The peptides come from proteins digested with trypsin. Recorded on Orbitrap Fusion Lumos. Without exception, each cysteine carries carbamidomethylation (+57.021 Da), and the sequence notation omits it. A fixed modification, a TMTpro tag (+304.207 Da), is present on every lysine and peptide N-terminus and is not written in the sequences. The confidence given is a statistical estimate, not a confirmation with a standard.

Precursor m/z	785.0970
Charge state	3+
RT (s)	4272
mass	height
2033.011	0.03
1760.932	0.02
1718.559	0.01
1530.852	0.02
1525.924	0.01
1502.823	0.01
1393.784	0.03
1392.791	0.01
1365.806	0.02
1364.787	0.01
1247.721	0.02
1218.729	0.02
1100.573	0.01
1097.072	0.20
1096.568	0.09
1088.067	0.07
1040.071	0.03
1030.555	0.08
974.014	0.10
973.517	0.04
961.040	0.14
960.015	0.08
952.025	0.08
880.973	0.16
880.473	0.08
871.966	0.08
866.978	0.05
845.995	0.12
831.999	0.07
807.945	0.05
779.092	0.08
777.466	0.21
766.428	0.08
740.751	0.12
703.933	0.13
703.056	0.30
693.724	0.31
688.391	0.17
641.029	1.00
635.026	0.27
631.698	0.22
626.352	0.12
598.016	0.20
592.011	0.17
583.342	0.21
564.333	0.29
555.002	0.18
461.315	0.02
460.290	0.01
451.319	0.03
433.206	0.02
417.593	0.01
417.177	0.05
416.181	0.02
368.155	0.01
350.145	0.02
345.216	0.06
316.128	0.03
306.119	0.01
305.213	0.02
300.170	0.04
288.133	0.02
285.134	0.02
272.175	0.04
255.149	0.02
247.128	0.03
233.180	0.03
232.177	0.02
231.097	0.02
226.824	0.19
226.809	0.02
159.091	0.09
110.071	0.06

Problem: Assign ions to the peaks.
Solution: 247.128 -> y2+ | 433.206 -> y3+ | 461.315 -> b1+ | 345.216 -> b3++ | 703.933 -> b7++ | 777.466 -> b8++ | 845.995 -> b9++ | 961.040 -> b11++ | 779.092 -> parent-H2O+++ | 110.071 -> imm(H) | 159.091 -> imm(W) | 305.213 -> whole tag

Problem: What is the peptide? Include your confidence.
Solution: RIDKEGVFHTEWLD
Match probability: 99%

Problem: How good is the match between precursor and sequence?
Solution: The computed m/z is 785.0981; the error is therefore -1.3 ppm.